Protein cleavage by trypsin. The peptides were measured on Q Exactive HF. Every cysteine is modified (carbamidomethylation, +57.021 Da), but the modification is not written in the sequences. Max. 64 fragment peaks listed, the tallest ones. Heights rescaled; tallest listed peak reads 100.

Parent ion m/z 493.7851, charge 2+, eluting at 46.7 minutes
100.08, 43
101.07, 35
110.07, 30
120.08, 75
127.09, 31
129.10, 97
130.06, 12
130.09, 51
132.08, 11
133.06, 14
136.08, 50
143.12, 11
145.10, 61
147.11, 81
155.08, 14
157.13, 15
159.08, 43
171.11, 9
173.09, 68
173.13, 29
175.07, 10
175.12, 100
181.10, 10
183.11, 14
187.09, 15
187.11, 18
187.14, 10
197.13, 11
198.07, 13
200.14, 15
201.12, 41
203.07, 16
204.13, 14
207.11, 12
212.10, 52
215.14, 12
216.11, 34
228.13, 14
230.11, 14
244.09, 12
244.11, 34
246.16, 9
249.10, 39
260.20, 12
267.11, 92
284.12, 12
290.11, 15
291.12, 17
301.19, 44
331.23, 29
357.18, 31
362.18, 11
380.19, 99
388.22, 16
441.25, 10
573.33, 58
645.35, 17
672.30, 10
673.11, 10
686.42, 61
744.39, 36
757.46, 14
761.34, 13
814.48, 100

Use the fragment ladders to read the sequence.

A precursor at m/z 493.7851 with charge 2+ means a neutral mass of 985.556 Da.

Here is the y series, read from the C-terminus and starting from water plus a proton (19.018):
y1 147.11: +128.09 = K
y2 260.20: +113.09 = L/I
y3 331.23: +71.03 = A
y5 573.33: +242.10 = possibly N + Q (order not shown)
y6 686.42: +113.09 = L/I
y7 757.46: +71.04 = A
y8 814.48: +57.02 = G
The whole peptide (MH+) lies 172.08 above the last y ion, matching possibly A + T (order not shown)

b ions: N-terminus first, starting mass one proton (1.007):
b2 173.09: +172.08 = possibly A + T (order not shown)
b3 230.11: +57.02 = G

From these steps alone: [gap 172.08]GAL[gap 242.10]ALK. Mass does not tell L from I, so L stands for either.

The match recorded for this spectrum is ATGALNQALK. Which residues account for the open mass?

Gap 172.08 -> AT (172.085)
Gap 242.10 -> NQ (242.102)
Its calculated mass is 985.556 Da, and the precursor gives 985.556.

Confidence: confident, 99%
Matched peaks:
  101.07 imm Q
  129.10 y1-H2O+
  130.09 y1-NH3+
  145.10 a2+
  147.11 y1+
  155.08 b2-H2O+
  173.09 b2+
  212.10 b3-H2O+
  230.11 b3+
  260.20 y2+
  331.23 y3+
  573.33 y5+
  686.42 y6+
  757.46 y7+
  814.48 y8+